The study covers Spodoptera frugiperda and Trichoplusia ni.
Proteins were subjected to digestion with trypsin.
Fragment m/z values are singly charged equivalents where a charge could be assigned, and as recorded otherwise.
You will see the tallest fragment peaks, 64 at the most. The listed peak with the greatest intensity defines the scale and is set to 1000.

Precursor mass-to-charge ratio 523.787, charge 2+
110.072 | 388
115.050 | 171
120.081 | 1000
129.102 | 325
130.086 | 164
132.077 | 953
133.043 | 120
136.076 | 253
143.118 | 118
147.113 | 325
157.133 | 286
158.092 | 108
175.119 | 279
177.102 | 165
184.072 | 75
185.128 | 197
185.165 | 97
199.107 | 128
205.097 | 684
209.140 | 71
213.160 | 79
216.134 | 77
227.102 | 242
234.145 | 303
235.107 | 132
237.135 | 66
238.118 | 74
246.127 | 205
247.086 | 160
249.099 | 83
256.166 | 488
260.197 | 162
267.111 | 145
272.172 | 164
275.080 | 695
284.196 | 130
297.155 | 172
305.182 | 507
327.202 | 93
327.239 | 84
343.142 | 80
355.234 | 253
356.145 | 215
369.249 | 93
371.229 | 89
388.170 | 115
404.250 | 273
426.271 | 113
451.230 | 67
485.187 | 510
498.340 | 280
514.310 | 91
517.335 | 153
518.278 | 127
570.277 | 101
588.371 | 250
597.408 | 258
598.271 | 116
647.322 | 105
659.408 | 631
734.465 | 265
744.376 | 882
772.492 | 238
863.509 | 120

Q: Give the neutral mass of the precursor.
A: Evaluating 2 × (m/z − 1.00728) gives 1045.559 Da.

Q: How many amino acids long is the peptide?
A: It has 10 residues.

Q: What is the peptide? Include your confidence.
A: NC[Carbamidomethyl]IAALVASK [near certain]

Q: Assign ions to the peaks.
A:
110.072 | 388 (?)
115.050 | 171 (?)
120.081 | 1000 (?)
129.102 | 325 (y1-H2O)
130.086 | 164 (y1-NH3)
132.077 | 953 (?)
133.043 | 120 (C(cam) immonium)
136.076 | 253 (?)
143.118 | 118 (?)
147.113 | 325 (y1)
157.133 | 286 (?)
158.092 | 108 (?)
175.119 | 279 (?)
177.102 | 165 (?)
184.072 | 75 (?)
185.128 | 197 (?)
185.165 | 97 (?)
199.107 | 128 (?)
205.097 | 684 (?)
209.140 | 71 (?)
213.160 | 79 (?)
216.134 | 77 (y2-H2O)
227.102 | 242 (?)
234.145 | 303 (y2)
235.107 | 132 (?)
237.135 | 66 (?)
238.118 | 74 (?)
246.127 | 205 (?)
247.086 | 160 (a2)
249.099 | 83 (?)
256.166 | 488 (int. IAA)
260.197 | 162 (?)
267.111 | 145 (?)
272.172 | 164 (?)
275.080 | 695 (b2)
284.196 | 130 (int. ALV)
297.155 | 172 (?)
305.182 | 507 (y3)
327.202 | 93 (?)
327.239 | 84 (?)
343.142 | 80 (?)
355.234 | 253 (int. AALV)
356.145 | 215 (?)
369.249 | 93 (int. IAAL)
371.229 | 89 (int. LVAS)
388.170 | 115 (?)
404.250 | 273 (y4)
426.271 | 113 (?)
451.230 | 67 (?)
485.187 | 510 (?)
498.340 | 280 (?)
514.310 | 91 (?)
517.335 | 153 (y5)
518.278 | 127 (?)
570.277 | 101 (?)
588.371 | 250 (y6)
597.408 | 258 (?)
598.271 | 116 (?)
647.322 | 105 (?)
659.408 | 631 (y7)
734.465 | 265 (?)
744.376 | 882 (?)
772.492 | 238 (y8)
863.509 | 120 (?)

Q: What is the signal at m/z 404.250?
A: The identity of the m/z 404.250 peak is y4: the last 4 residues (VASK), charge 1+.

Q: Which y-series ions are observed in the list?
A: y1, y2, y3, y4, y5, y6, y7 and y8.